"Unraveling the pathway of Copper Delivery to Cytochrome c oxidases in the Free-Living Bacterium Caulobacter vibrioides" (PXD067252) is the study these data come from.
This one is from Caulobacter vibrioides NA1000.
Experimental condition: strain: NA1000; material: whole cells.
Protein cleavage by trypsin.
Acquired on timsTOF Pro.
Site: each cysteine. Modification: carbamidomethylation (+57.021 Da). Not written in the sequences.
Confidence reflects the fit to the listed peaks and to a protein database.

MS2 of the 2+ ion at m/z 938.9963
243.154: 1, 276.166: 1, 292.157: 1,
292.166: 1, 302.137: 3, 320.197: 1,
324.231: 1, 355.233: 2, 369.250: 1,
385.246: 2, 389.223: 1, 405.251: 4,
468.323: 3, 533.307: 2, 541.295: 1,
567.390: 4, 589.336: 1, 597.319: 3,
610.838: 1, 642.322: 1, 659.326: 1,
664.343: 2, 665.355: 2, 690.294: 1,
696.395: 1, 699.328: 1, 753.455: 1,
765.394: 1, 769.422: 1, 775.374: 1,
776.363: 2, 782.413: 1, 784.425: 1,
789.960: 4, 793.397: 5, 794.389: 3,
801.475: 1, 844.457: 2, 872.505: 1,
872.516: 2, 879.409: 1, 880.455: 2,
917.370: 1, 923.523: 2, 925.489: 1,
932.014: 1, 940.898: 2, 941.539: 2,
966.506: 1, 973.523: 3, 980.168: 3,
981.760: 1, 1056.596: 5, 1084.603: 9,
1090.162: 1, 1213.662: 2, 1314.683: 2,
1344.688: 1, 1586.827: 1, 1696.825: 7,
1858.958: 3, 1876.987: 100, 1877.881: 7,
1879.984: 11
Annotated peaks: y2+ = 276.166 | b2+ = 292.166 | b3+ = 405.251 | b4+ = 533.307 | y5+ = 589.336 | b5+ = 664.343 | a6+ = 765.394 | b6-H2O+ = 775.374 | b6-NH3+ = 776.363 | y14-H2O++ = 784.425 | b6+ = 793.397 | y7+ = 801.475 | y8+ = 872.516 | y10+ = 1084.603 | y11+ = 1213.662 | y12+ = 1344.688 | precursor+ = 1876.987
Assignment: YKLQMEPDAVLEAITR [0.90]
Mods: none | Chemical formula: C83H137N21O26S | Calculated mass: 1875.9764 Da | Matched intensity: 56% | Backbone bonds with an ion: 9 of 15 | Protein match: 2-isopropylmalate synthase (leuA, B8H607) | Position in protein: 119-134 | Order not fixed by the main ion series: Y1-K2, P7-D8, V10-L11, E12-I14, T15-R16